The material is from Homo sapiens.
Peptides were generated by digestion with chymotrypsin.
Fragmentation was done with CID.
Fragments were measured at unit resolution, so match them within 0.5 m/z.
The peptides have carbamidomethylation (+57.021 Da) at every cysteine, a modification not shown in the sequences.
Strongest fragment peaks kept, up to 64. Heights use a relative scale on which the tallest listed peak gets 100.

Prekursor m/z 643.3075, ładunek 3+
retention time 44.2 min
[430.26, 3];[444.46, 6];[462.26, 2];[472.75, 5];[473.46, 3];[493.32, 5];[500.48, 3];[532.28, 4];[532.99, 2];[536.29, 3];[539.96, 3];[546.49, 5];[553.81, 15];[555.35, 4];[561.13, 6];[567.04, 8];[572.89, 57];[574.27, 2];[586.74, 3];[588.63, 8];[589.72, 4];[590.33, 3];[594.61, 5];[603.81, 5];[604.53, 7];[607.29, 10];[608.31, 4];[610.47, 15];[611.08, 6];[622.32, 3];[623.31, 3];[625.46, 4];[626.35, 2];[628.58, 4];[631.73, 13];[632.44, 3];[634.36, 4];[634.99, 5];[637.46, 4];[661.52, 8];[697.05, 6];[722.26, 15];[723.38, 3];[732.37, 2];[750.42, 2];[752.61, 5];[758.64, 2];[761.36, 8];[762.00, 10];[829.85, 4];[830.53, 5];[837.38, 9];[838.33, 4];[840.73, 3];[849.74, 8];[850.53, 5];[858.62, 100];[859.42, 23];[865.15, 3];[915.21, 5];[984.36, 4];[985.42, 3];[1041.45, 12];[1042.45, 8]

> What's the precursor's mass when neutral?
1926.901 Da, from (m/z − 1.00728) × 3.

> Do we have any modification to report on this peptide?
No modification to report.

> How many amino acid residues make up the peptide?
Peptide length = 17 residues.

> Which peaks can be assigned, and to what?
y15++ = 858.62; y15+++ = 572.89; y14+++ = 553.81; y16+++ = 610.47; y6 = 722.26; y11-NH3++ or y11-H2O++ = 631.73; y9 = 1041.45; y5 = 607.29; y7 = 837.38; y9 isotope = 1042.45; y4 = 493.32; y5 isotope = 608.31; y8 = 984.36; y7 isotope = 838.33; b5 = 536.29; y6 isotope = 723.38; y8 isotope = 985.42; b7 = 750.42

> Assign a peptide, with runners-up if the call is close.
VIGHEITHGFDDNGRNF
Probability correct: 99%

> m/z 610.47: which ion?
The signal at m/z 610.47 corresponds to y16+++, namely the last 16 residues (IGHEITHGFDDNGRNF), charge 3+.

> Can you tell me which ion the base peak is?
You are looking at y15++ at m/z 858.62, which corresponds to the last 15 residues (GHEITHGFDDNGRNF), charge 2+.